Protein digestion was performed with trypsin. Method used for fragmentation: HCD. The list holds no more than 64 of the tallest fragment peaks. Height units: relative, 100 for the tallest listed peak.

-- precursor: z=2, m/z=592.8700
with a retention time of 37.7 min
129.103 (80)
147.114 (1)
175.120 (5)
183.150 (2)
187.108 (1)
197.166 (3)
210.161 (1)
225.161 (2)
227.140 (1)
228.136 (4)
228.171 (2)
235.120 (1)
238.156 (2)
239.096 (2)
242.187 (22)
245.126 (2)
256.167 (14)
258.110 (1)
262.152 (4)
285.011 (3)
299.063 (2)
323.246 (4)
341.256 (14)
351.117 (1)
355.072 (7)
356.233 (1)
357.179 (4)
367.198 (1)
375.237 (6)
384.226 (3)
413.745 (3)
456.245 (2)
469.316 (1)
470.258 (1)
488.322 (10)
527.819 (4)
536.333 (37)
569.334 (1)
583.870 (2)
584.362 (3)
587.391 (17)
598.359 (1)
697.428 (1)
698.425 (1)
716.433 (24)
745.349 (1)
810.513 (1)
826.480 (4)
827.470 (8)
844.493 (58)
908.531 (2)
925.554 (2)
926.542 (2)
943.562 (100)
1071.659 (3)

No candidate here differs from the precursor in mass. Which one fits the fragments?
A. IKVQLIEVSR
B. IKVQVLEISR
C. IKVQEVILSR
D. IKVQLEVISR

(C)
b and y ions matched to peaks: 10 for A, 12 for B, 16 for C and 12 for D.

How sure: good
Peak identities:
ion	m/z
y(8)	943.562
y(7)	844.493
y(9) 2+	536.333
y(6)	716.433
b(2)	242.187
y(5)	587.391
b(3)	341.256
y(4)	488.322
y(7)-NH3	827.470
y(3)	375.237
y(1)	175.120
y(2)	262.152
b(3)-H2O	323.246
y(9)-NH3 2+	527.819
internal VQE	357.179
y(7)-H2O	826.480
internal VQ	228.136
p-NH3 2+	584.362
y(9)	1071.659
y(7)-H2O 2+	413.745
internal VQEV	456.245
b(2)-NH3	225.161
y(8)-NH3	926.542
internal KV	228.171
p-H2O 2+	583.870
y(8)-H2O	925.554
y(2)-NH3	245.126
b(7)	810.513
y(6)-H2O	698.425
b(5)	598.359
internal KVQ	356.233
internal QE	258.110
b(6)	697.428
b(4)	469.316